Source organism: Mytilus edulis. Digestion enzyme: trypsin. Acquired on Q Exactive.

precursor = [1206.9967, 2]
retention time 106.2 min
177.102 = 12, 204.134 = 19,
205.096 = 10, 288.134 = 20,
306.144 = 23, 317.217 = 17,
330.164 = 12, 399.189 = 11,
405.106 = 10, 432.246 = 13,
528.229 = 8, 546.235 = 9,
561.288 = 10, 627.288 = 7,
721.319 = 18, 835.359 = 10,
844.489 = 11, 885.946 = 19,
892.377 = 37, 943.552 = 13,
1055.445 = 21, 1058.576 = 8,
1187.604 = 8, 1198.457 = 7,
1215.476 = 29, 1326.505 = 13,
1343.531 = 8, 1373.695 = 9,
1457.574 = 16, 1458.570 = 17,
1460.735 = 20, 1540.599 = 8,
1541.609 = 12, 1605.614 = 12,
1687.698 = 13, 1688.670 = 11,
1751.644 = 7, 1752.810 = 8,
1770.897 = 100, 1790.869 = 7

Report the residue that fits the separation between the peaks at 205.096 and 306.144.
Gap 101.048: threonine (T), residue mass 101.048.

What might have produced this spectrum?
{"GFTLDQFM(+15.99)NQC(+57.02)YGNC(+57.02)EDLGK": 0.99}

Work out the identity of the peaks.
y8 at 892.38, y10 at 1215.48, b3 at 306.14, y9 at 1055.45, b3-18 at 288.13, y2 at 204.13, y6 at 721.32, y12+i at 1458.57, y3 at 317.22, y12 at 1457.57, y4 at 432.25, y11-17 at 1326.51, a2 at 177.10, int. TLD at 330.16, y7 at 835.36, b2 at 205.10, int. C(+57.02)ED at 405.11, y5 at 561.29, y11 at 1343.53, y10-17 at 1198.46

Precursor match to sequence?
Referenced to the computed m/z of 1206.9983, the error is -1.3 ppm.